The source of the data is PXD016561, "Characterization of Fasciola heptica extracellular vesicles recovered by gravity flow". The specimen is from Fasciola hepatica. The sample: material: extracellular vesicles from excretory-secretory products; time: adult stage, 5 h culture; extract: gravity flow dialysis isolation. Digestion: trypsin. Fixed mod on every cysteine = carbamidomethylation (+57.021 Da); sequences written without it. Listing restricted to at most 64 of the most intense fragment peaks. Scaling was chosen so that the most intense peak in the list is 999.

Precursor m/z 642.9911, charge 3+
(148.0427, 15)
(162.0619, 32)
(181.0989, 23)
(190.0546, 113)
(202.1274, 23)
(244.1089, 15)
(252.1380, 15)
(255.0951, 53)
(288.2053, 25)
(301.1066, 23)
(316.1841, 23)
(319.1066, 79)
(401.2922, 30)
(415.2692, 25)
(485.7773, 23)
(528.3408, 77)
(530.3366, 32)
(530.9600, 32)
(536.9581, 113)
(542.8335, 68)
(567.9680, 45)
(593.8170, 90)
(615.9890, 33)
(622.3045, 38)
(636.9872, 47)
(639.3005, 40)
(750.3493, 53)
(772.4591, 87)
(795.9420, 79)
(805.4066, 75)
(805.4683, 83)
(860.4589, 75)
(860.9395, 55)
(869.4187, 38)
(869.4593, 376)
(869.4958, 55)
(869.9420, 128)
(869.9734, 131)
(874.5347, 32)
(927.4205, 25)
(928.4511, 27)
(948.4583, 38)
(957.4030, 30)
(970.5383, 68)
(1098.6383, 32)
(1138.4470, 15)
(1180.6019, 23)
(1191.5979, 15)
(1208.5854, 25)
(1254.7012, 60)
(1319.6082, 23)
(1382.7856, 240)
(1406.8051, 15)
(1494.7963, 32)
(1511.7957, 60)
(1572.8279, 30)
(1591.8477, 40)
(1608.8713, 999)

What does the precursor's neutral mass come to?
1925.951 Da, obtained as 3 × (m/z − 1.00728).

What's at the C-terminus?
R, that is, arginine.

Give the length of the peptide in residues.
Residues: 16.

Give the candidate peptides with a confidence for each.
(ac)-M(ox)EPEGARQPTELELLR
Assignment confidence: 0.99

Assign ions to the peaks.
288.21 -> y2 | 401.29 -> y3 | 530.34 -> y4 | 772.46 -> y6 | 970.54 -> y8 | 485.78 -> y8++ | 1254.70 -> y10 | 1382.79 -> y12 | 1511.80 -> y13 | 1608.87 -> y14 | 536.96 -> y14+++ | 869.46 -> y15++ | 190.05 -> b1 | 957.40 -> b8 | 1494.80 -> y13-NH3 | 1591.85 -> y14-NH3 | 795.94 -> y14-H2O++ | 860.46 -> y15-H2O++ | 860.94 -> y15-NH3++ | 636.99 -> precursor-H2O+++